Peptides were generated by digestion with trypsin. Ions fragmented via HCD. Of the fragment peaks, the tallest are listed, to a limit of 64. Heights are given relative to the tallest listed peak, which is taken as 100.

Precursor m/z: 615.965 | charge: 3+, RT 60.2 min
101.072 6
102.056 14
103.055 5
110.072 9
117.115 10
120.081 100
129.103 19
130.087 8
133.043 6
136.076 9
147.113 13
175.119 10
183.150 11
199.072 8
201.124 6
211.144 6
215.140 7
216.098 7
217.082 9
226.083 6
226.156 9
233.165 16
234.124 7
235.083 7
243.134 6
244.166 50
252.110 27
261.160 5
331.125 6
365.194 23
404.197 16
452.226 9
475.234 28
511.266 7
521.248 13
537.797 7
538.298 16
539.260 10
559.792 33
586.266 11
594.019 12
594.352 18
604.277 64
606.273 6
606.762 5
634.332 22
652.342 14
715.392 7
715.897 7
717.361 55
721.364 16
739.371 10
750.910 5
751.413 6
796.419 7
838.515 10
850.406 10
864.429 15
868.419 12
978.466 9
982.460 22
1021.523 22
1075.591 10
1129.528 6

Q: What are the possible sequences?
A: NHISSLSENFLEAC[Carbamidomethyl]PK
How sure: high

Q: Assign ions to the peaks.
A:
mz,ion
147.113,y1
244.166,y2
404.197,y3
475.234,y4
604.277,y5
717.361,y6
864.429,y7
978.466,y8
252.110,b2
365.194,b3
452.226,b4
539.260,b5
652.342,b6
739.371,b7
868.419,b8
982.460,b9
1129.528,b10
129.103,y1-H2O
130.087,y1-NH3
226.156,y2-H2O
586.266,y5-H2O
235.083,b2-NH3
521.248,b5-H2O
634.332,b6-H2O
721.364,b7-H2O
511.266,a5
199.072,internal-SE-H2O
201.124,internal-IS
215.140,internal-LE-CO
217.082,internal-SE
233.165,internal-FL-CO
243.134,internal-LE
261.160,internal-FL
331.125,internal-SEN
102.056,imm(E)
110.072,imm(H)
120.081,imm(F)
133.043,imm(C(cam))